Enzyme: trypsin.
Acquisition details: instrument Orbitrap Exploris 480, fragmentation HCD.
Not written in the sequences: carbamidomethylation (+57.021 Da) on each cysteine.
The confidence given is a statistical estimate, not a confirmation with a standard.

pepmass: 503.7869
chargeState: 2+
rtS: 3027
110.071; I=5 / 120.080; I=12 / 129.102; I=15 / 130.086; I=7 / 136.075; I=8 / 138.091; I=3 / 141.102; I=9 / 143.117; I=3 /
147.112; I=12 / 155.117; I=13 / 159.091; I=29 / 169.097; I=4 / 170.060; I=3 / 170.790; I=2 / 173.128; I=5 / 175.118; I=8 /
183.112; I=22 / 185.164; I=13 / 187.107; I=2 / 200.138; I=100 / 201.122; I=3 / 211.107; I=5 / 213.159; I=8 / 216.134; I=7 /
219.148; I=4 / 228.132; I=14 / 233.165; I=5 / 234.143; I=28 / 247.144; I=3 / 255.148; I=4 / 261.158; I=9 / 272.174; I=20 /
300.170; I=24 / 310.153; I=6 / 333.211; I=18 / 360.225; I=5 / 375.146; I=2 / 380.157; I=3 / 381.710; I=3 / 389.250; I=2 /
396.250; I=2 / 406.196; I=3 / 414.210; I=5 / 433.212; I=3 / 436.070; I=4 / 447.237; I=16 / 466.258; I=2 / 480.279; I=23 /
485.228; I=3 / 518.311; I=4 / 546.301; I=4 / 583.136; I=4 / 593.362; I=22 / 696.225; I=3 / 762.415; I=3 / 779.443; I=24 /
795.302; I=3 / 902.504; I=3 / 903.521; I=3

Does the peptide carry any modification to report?
No, none.

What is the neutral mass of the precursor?
1005.559 Da. Working: subtract the proton mass 1.00728 from the m/z, then multiply by 2.

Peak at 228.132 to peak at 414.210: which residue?
The residue matching the gap of 186.078 is tryptophan (W), residue mass 186.079.

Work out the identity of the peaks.
147.112 y1 | 234.143 y2 | 333.211 y3 | 480.279 y4 | 593.362 y5 | 779.443 y6 | 228.132 b2 | 414.210 b3 | 129.102 y1-H2O | 130.086 y1-NH3 | 216.134 y2-H2O | 762.415 y6-NH3 | 381.710 y6-NH3^2+ | 211.107 b2-NH3 | 200.138 a2 | 169.097 internal VS-H2O | 187.107 internal VS | 219.148 internal FV-CO | 233.165 internal IF-CO | 247.144 internal FV | 261.158 internal IF | 272.174 internal LW-CO | 300.170 internal LW | 360.225 internal IFV | 447.237 internal WIF | 546.301 internal WIFV | 120.080 imm. F | 159.091 imm. W

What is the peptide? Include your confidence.
NLWIFVSK
Confidence: 0.99

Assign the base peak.
The ion a2 accounts for m/z 200.138: the first 2 residues (NL), charge 1+, minus CO.

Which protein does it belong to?
Chromodomain-helicase-DNA-binding protein 1 (CHD1, O14646), residues 1477 to 1484 (not unique: other genes encoding it, 1).

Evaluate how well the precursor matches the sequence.
Calculated m/z 503.7897 implies an error of -5.5 ppm.